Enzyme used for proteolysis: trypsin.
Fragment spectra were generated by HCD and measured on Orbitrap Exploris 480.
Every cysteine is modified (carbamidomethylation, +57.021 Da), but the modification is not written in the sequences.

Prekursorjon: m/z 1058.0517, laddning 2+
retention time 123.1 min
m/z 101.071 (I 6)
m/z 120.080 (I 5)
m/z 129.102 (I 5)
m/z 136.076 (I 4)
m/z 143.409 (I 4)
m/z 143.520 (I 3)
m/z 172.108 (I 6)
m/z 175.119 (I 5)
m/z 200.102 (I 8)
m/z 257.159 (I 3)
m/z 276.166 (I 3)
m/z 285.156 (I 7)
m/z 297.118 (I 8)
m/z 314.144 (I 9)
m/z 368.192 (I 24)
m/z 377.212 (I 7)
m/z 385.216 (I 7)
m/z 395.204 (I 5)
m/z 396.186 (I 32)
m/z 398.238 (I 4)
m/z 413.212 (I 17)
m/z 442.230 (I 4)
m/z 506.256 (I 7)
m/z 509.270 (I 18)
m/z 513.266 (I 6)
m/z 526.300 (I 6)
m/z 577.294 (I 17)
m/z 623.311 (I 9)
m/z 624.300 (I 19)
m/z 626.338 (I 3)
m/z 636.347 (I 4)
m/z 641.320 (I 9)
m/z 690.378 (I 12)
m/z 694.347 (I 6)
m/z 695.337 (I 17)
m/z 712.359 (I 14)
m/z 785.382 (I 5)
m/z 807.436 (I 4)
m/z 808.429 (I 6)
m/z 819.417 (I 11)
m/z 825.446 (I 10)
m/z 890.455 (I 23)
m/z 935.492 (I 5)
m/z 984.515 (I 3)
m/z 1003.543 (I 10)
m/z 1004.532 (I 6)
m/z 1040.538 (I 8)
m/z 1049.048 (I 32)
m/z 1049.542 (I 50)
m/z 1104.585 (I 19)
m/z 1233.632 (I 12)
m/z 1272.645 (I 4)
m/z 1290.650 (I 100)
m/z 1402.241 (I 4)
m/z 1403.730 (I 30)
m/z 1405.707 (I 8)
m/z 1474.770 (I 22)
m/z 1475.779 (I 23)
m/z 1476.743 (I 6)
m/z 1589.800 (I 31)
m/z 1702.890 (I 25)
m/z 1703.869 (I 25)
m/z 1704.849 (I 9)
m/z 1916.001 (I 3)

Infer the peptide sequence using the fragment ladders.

At charge 2+, a precursor m/z of 1058.0517 gives a neutral mass of 2114.089 Da.

The y ladder begins at 19.018 (water plus a proton) and is read from the C-terminus:
y1 175.119: +156.101 = R
y2 276.166: +101.047 = T
y3 377.212: +101.046 = T
y4 506.256: +129.044 = E
y5 577.294: +71.038 = A
y6 690.378: +113.084 = L/I
y7 819.417: +129.039 = E
y8 890.455: +71.038 = A
y9 1003.543: +113.088 = L/I
y10 1104.585: +101.042 = T
y11 1233.632: +129.047 = E
y12 1290.650: +57.018 = G
y13 1403.730: +113.080 = L/I
y14 1474.770: +71.040 = A
y15 1589.800: +115.030 = D
y16 1702.890: +113.090 = L/I
y ion 1916.001: +213.111 = a gap that fits G + R, or N + V (order open)
Subtract the last y ion from the whole peptide (MH+): 199.10 = a gap that fits A + Q (order open)

In the b series, reading runs from the N-terminus and begins at a proton (1.007):
b2 200.102: +199.095 = a gap that fits A + Q (order open)
b ion 314.144: +114.042 = tentatively N, or G + G
b ion 413.212: +99.068 = V
b ion 526.300: +113.088 = L/I
b ion 641.320: +115.020 = D
b ion 712.359: +71.039 = A
b ion 825.446: +113.087 = L/I

Result: [199.095 Da][114.042 Da]VLDALGETLAELAETTR, incomplete where a mass is shown. Read L as L or I.

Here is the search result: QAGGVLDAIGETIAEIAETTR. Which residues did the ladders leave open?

199.095 = QA (calculated 199.096)
114.042 = GG (calculated 114.043)
The peptide's calculated mass is 2114.086 Da.

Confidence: 0.99
Labelled peaks:
175.119: y(1)
276.166: y(2)
377.212: y(3)
506.256: y(4)
577.294: y(5)
690.378: y(6)
819.417: y(7)
890.455: y(8)
1003.543: y(9)
1104.585: y(10)
1233.632: y(11)
1290.650: y(12)
1403.730: y(13)
1474.770: y(14)
1589.800: y(15)
1702.890: y(16)
1916.001: y(19)
200.102: b(2)
314.144: b(4)
413.212: b(5)
526.300: b(6)
641.320: b(7)
712.359: b(8)
825.446: b(9)
1272.645: y(12)-H2O
297.118: b(4)-NH3
395.204: b(5)-H2O
396.186: b(5)-NH3
509.270: b(6)-NH3
623.311: b(7)-H2O
624.300: b(7)-NH3
694.347: b(8)-H2O
695.337: b(8)-NH3
807.436: b(9)-H2O
808.429: b(9)-NH3
101.071: a(1)
172.108: a(2)
385.216: a(5)
1049.048: parent-H2O²⁺
1049.542: parent-NH3²⁺
285.156: AGGV internal
1475.779: y(14) isotope